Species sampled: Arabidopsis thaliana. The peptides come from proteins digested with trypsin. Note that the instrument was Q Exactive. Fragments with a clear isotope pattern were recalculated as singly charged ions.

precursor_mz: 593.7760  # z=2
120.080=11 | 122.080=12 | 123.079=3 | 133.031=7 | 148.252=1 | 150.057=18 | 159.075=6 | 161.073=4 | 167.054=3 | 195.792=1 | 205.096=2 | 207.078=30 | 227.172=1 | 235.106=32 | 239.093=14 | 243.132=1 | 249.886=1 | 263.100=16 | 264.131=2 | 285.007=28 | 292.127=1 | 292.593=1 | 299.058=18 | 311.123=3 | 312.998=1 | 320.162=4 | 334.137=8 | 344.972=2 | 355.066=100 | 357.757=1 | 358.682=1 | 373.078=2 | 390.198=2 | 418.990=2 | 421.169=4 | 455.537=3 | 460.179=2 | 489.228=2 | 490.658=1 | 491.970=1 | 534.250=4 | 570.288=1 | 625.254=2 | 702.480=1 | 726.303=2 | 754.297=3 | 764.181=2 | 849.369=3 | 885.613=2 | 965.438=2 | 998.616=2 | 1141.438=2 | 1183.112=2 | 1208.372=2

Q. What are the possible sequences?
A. DFASGFELLGM
Estimated confidence: 0.99

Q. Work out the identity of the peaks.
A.
  235.11 a2
  207.08 y2
  150.06 y1
  263.10 b2
  120.08 imm F
  334.14 b3
  421.17 b4
  320.16 y3
  754.30 b7
  849.37 b8-H2O
  390.20 int FEL
  625.25 b6
  726.30 a7
  460.18 b5-H2O
  292.13 int SGF

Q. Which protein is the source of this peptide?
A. 1,4-alpha-glucan-branching enzyme 3, chloroplastic/amyloplastic (SBE3, D2WL32), residues 112 to 122; it is shared, with other genes numbering 3.

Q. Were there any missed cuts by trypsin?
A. None were missed.

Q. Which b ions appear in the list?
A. b2, b3, b4, b6 and b7.